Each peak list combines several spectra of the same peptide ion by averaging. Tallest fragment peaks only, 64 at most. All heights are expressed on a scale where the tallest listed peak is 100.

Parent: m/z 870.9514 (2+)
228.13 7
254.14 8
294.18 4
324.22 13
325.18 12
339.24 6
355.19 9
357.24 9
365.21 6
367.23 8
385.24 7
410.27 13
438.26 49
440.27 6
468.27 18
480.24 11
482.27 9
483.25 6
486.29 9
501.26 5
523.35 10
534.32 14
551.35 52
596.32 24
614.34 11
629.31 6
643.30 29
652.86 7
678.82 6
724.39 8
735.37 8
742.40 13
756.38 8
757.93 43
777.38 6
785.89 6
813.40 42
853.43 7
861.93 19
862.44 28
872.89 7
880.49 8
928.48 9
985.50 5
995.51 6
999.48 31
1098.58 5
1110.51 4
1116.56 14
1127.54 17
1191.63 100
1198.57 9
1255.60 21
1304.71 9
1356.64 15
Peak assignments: y2 (294.18), y3 (365.21), y4 (480.24), y5 (643.30), y6 (756.38), y7 (813.40), y8 (999.48), y9 (1127.54), y10 (1198.57), y11 (1255.60), y12 (1356.64), y12^2 (678.82), y13^2 (735.37), y14^2 (785.89), b4 (385.24), b5 (486.29), b7 (614.34), b8 (742.40), b9 (928.48), b10 (985.50), b11 (1098.58), y9-NH3 (1110.51), y14-NH3^2 (777.38), b3-H2O (254.14), b4-H2O (367.23), b5-H2O (468.27), b8-H2O (724.39), a4 (357.24), parent-H2O^2 (861.93), parent-H2O^2+i (862.44)
Proposed sequence: IGTLTGAQWGIYDAFK, very strong, 99%
Modified residues: none; Molecular formula: C82H121N19O23; Monoisotopic mass: 1739.8883 Da; Backbone bonds with an ion: 13 of 15

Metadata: The biological source of the sample is Zea mays. Tandem mass spectra were obtained by CID.